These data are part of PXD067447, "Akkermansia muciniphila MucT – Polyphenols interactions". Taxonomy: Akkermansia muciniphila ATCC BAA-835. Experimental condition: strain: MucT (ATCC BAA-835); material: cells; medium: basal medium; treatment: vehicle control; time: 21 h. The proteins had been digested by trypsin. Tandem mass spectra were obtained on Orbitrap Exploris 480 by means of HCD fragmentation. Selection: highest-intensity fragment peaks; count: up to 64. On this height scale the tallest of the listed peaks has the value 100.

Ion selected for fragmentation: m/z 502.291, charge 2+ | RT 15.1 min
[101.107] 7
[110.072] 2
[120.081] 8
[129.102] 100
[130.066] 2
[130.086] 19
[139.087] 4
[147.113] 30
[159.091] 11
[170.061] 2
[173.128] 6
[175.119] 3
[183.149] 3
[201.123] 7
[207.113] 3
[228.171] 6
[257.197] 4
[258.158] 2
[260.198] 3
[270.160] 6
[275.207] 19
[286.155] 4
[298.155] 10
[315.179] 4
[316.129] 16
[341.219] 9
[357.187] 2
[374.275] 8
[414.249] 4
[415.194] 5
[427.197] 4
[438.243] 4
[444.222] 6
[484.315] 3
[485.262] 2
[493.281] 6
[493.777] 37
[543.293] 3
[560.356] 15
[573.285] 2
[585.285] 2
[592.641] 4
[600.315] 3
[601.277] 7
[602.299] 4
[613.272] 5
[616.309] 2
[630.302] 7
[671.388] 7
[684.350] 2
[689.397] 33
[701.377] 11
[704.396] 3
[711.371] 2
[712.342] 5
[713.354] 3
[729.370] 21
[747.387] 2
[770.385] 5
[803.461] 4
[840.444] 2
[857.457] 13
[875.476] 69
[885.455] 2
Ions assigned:
- y1 +K, 147.113
- y2 +K, 275.207
- y3 +V, 374.275
- y4 +W, 560.356
- y5 +E, 689.397
- y6 +W, 875.476
- y6^2, 438.243
- b2 +KW, 315.179
- b3 +E, 444.222
- b4 +W, 630.302
- b5 +V, 729.370
- b6 +K, 857.457
- y1-H2O, 129.102
- y1-NH3, 130.086
- y2-H2O, 257.197
- y5-H2O, 671.388
- b2-NH3, 298.155
- b3-NH3, 427.197
- b4-NH3, 613.272
- b5-NH3, 712.342
- b6-NH3, 840.444
- a1, 101.107
- a5, 701.377
- p-H2O^2, 493.281
- p-NH3^2, 493.777
- int(VK), 228.171
- int(WV-CO), 258.158
- int(WV), 286.155
- int(WE), 316.129
- int(WVK), 414.249
- int(EWV), 415.194
- int(EWVK), 543.293
- int(WEWV), 601.277
- imm(W), 159.091
Shortlist:
1. KWEWVKK: 99%
Elemental formula: C50H74N12O10
Calculated mass: 1002.5651 Da
Intensity explained: 83%
Bond coverage: 6 of 6
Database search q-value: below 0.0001
Protein match: Proline--tRNA ligase (proS, B2UL92)
Organism: Akkermansia muciniphila
Neutral mass: 1002.567 Da